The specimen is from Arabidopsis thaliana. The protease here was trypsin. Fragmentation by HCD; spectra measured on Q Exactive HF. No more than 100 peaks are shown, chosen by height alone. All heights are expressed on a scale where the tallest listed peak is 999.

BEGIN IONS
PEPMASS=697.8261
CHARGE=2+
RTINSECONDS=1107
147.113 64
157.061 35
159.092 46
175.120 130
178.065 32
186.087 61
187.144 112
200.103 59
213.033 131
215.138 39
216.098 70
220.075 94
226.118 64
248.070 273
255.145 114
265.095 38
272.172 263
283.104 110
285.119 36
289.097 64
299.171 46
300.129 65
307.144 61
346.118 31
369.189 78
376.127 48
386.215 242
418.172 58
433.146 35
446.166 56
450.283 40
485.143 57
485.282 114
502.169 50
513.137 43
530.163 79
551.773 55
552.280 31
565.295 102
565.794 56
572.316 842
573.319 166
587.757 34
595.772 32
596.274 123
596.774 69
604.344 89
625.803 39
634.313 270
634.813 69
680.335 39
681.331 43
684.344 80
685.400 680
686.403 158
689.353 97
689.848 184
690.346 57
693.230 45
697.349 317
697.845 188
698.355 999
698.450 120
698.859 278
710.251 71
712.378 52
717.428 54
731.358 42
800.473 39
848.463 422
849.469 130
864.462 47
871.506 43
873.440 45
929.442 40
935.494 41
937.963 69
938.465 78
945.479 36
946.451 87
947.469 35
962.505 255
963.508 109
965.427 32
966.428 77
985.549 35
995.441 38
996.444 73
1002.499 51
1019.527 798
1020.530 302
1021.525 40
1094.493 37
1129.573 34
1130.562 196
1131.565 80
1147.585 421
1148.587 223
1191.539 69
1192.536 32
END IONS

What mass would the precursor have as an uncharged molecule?
1393.638 Da = 2 × (m/z − 1.00728).

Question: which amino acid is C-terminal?
Arginine, R.

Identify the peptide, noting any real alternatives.
SC[Carbamidomethyl]QGNYISVNPR - confident, 99%

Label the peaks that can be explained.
[(175.120, "y1"), (272.172, "y2"), (386.215, "y3"), (485.282, "y4"), (572.316, "y5"), (685.400, "y6"), (848.463, "y7"), (962.505, "y8"), (1019.527, "y9"), (1147.585, "y10"), (248.070, "b2"), (376.127, "b3"), (433.146, "b4"), (710.251, "b6"), (255.145, "y2-NH3"), (369.189, "y3-NH3"), (945.479, "y8-NH3"), (1002.499, "y9-NH3"), (1129.573, "y10-H2O"), (1130.562, "y10-NH3"), (565.295, "y10-H2O 2+"), (530.163, "b5-NH3"), (693.230, "b6-NH3"), (220.075, "a2"), (186.087, "internal QG"), (289.097, "internal C[Carbamidomethyl]Q"), (300.129, "internal QGN"), (346.118, "internal C[Carbamidomethyl]QG"), (565.794, "y10-H2O 2+ 13C"), (573.319, "y5 13C"), (686.403, "y6 13C"), (849.469, "y7 13C"), (963.508, "y8 13C"), (1020.530, "y9 13C"), (1021.525, "y9 13C2"), (1131.565, "y10-NH3 13C"), (1148.587, "y10 13C")]
Probable co-eluting peptide: TNENAM[Oxidation]ISTLAGR (2+), giving b2 216.098, y6 604.344, y7 717.428, y8 864.462, y9 935.494